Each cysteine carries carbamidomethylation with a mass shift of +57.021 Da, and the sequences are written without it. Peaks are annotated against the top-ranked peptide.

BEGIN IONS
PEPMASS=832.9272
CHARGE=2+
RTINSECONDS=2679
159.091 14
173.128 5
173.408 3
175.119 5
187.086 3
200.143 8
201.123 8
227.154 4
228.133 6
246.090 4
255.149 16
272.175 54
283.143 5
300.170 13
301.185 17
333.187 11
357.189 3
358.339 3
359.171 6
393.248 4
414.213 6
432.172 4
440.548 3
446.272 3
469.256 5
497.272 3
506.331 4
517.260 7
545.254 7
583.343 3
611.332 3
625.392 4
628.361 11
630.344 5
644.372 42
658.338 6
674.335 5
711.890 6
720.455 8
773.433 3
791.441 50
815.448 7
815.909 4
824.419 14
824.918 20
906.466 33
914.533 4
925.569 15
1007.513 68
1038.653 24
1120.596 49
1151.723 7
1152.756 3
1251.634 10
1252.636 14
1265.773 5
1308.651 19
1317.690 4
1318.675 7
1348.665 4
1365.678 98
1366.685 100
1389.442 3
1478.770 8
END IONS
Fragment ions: 175.119 y1, 333.187 y3, 446.272 y4, 644.372 y6, 791.441 y7, 906.466 y8, 1007.513 y9, 1120.596 y10, 1251.634 y11, 1308.651 y12, 1365.678 y13, 1478.770 y14, 300.170 b2, 357.189 b3, 414.213 b4, 545.254 b5, 658.338 b6, 773.433 y7-H2O, 1348.665 y13-NH3, 674.335 y13-H2O^2+, 272.175 a2, 517.260 a5, 630.344 a6, 824.419 parent-NH3^2+, 228.133 int LGG, 246.090 int GGM, 359.171 int LGGM, 159.091 imm W, 824.918 parent-NH3^2+ iso1, 1252.636 y11 iso1, 1366.685 y13 iso1
Call: WLGGMLTN[Deamidated]FPTIASR (very high)
Mods: deamidation on N8
Bonds covered: 12 of 14
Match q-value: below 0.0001
Source protein: Small ribosomal subunit protein uS2 (rpsB, A0A0D8FWS9)
Protein positions: 99-113

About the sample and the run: The sample comes from Ferrimicrobium acidiphilum DSM 19497. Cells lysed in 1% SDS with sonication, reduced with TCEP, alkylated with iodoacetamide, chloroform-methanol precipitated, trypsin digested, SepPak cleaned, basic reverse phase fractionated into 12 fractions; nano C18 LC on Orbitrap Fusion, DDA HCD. Sample details: strain: DSM 19497; material: cells. The digestion used trypsin. Note that the data were acquired on Orbitrap Fusion with HCD fragmentation.